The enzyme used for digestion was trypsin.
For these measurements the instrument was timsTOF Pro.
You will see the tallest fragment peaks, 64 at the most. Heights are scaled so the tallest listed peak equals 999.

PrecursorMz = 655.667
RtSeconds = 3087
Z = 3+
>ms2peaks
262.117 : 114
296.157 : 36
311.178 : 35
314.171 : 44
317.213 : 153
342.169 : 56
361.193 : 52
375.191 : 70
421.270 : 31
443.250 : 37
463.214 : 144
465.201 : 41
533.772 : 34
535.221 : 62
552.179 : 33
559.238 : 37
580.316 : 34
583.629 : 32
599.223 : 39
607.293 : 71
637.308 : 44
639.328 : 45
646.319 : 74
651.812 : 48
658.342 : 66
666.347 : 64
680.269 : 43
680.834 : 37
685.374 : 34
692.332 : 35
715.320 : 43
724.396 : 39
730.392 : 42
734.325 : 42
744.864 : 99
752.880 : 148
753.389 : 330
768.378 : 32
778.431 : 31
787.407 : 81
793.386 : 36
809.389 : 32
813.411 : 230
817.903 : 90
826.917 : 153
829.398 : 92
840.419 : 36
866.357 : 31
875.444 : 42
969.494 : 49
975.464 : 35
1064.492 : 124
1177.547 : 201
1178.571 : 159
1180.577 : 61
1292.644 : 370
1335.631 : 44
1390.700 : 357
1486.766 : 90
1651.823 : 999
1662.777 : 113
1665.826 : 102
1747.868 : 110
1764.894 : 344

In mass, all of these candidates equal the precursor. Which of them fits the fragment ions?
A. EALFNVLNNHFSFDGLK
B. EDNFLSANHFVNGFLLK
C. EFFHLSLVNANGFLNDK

A (EALFNVLNNHFSFDGLK).

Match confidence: 99%
Annotation:
- internal FN, 262.117
- b3-H2O, 296.157
- b3, 314.171
- y3, 317.213
- y11-H2O^2, 637.308
- y11^2, 646.319
- y6, 666.347
- y13^2, 752.880
- y7, 813.411
- y14-NH3^2, 817.903
- y10, 1178.571
- y12, 1390.700
- y13-H2O, 1486.766
- y14, 1651.823
- y15-NH3, 1747.868
- y15, 1764.894